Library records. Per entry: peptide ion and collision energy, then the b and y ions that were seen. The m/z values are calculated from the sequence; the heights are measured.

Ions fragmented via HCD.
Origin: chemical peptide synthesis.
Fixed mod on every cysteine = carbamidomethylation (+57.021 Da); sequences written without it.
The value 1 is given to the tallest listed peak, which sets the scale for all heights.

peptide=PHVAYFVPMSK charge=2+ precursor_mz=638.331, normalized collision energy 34
147.113; 0.316 = y1+ / 234.145; 0.280 = y2+ / 235.119; 0.907 = b2+ / 334.187; 0.150 = b3+ / 358.182; 0.043 = b6++ / 365.185; 0.059 = y3+
405.224; 0.064 = b4+ / 436.223; 0.060 = y7++ / 462.238; 1.000 = y4+ / 561.307; 0.058 = y5+ / 568.288; 0.071 = b5+ / 589.805; 0.093 = y10++
715.356; 0.140 = b6+ / 814.425; 0.175 = b7+ / 871.438; 0.072 = y7+ / 942.475; 0.247 = y8+ / 1041.544; 0.211 = y9+ / 1178.603; 0.042 = y10+

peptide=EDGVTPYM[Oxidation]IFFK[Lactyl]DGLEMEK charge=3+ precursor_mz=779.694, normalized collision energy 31
147.113; 0.337 = y1+ / 245.077; 0.039 = b2+ / 276.155; 0.148 = y2+ / 407.196; 0.170 = y3+ / 511.247; 0.225 = y8++ / 536.238; 0.146 = y4+
584.781; 0.305 = y9++ / 599.267; 0.015 = b6+ / 658.316; 0.354 = y10++ / 706.344; 0.712 = y6+ / 821.371; 0.939 = y7+ / 901.421; 0.044 = b15++
918.433; 0.059 = y14++ / 1021.487; 0.943 = y8+ / 1022.450; 0.088 = b9+ / 1168.555; 0.929 = y9+ / 1169.518; 0.059 = b10+ / 1315.624; 1.000 = y10+
1428.708; 0.044 = y11+

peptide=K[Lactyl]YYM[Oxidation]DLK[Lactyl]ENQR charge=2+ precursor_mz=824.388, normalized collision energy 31
175.119; 1.000 = y1+ / 303.178; 0.120 = y2+ / 364.187; 0.308 = b2+ / 417.220; 0.199 = y3+ / 430.235; 0.138 = y6++ / 527.250; 0.287 = b3+
546.263; 0.324 = y4+ / 561.266; 0.156 = y8++ / 616.281; 0.045 = b8++ / 737.332; 0.012 = b10++ / 746.379; 0.281 = y5+ / 789.312; 0.028 = b5+
859.463; 0.153 = y6+ / 974.490; 0.171 = y7+ / 1102.513; 0.008 = b7+ / 1121.526; 0.165 = y8+ / 1284.589; 0.279 = y9+ / 1447.652; 0.007 = y10+

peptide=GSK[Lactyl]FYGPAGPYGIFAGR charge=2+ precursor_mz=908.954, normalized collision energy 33
145.061; 0.009 = b2+ / 175.119; 0.106 = y1+ / 232.140; 0.067 = y2+ / 303.178; 0.062 = y3+ / 345.177; 0.278 = b3+ / 440.737; 0.008 = y8++
450.246; 0.150 = y4+ / 492.245; 0.058 = b4+ / 553.293; 0.040 = y11++ / 563.330; 0.026 = y5+ / 581.804; 0.031 = y12++ / 620.352; 0.077 = y6+
655.309; 0.016 = b5+ / 684.335; 0.010 = b13++ / 712.330; 0.008 = b6+ / 783.415; 0.025 = y7+ / 793.388; 0.065 = b15++ / 880.468; 0.199 = y8+
937.489; 0.298 = y9+ / 1008.526; 0.077 = y10+ / 1105.579; 0.642 = y11+ / 1162.600; 1.000 = y12+ / 1325.664; 0.581 = y13+ / 1472.732; 0.226 = y14+

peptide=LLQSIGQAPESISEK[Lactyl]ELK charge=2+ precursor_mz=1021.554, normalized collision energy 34
147.113; 0.167 = y1+ / 227.175; 0.215 = b2+ / 260.197; 0.121 = y2+ / 355.234; 0.182 = b3+ / 442.266; 0.245 = b4+ / 589.356; 0.187 = y4+
805.430; 0.345 = y6+ / 1005.546; 0.196 = y8+ / 1231.642; 1.000 = y10+ / 1302.679; 0.343 = y11+ / 1487.759; 0.400 = y13+

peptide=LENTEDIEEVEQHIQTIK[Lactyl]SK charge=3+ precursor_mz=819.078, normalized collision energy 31
147.113; 0.836 = y1+ / 234.145; 0.341 = y2+ / 243.134; 1.000 = b2+ / 357.177; 0.490 = b3+ / 434.261; 0.395 = y3+ / 513.801; 0.078 = y8++
547.345; 0.073 = y4+ / 577.830; 0.036 = y9++ / 587.267; 0.062 = b5+ / 642.351; 0.617 = y10++ / 648.393; 0.057 = y5+ / 691.886; 0.082 = y11++
702.294; 0.124 = b6+ / 756.407; 0.337 = y12++ / 776.451; 0.230 = y6+ / 783.850; 0.006 = b13++ / 815.378; 0.030 = b7+ / 820.928; 0.312 = y13++
840.392; 0.027 = b14++ / 877.470; 0.174 = y14++ / 889.535; 0.231 = y7+ / 934.984; 0.382 = y15++ / 999.505; 0.113 = y16++ / 1026.594; 0.272 = y8+
1050.029; 0.190 = y17++ / 1107.050; 0.391 = y18++ / 1154.653; 0.069 = y9+ / 1171.572; 0.032 = y19++ / 1283.695; 0.163 = y10+ / 1382.764; 0.163 = y11+
1511.806; 0.026 = y12+ / 1640.849; 0.033 = y13+